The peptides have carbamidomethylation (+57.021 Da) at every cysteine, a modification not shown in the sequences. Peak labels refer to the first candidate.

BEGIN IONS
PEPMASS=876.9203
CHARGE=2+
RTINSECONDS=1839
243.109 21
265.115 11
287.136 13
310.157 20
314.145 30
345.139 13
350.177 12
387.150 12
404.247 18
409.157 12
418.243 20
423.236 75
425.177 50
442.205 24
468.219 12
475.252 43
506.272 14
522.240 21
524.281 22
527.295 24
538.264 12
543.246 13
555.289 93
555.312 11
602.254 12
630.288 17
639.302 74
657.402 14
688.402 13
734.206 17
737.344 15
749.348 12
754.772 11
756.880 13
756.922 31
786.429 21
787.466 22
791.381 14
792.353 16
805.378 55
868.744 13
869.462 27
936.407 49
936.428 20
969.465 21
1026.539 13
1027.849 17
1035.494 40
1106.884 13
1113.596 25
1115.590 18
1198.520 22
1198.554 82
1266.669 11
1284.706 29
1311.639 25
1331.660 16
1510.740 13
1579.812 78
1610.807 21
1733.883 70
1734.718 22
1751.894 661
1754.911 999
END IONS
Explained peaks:
418.243 → y(4)
805.378 → y(8)
936.428 → y(9) +M
1035.494 → y(10) +V
1198.554 → y(11) +Y
1311.639 → y(12) +I
1510.740 → y(14) +AQ
243.109 → b(3) +GGQ
314.145 → b(4) +A
442.205 → b(5) +Q
555.289 → b(6) +I
425.177 → b(5)-NH3
538.264 → b(6)-NH3
527.295 → a(6)
Plausible peptides:
1) GGQAQIYVMNTDGSGVR (confidence 90%)
Modified residues: none
Elemental formula: C72H117N23O26S
Error: -0.0 ppm
Intensity explained: 16%
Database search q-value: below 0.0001
From protein: Tol-Pal system protein TolB (tolB, Q9A3H4)
Species: Caulobacter vibrioides
Residues the ladder does not order: G1-Q3, N10-G13, S14-R17
Probably co-isolated: TAHLTDPTEEQLALGR (2+, m/z 876.45): b(4) 423.236, b(5) 524.281, y(6) 657.402, y(10) 1113.596, y(14) 1579.812

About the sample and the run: Material from Caulobacter vibrioides NA1000 was analysed. Protease for the digest: trypsin. Mass spectrometer: timsTOF Pro.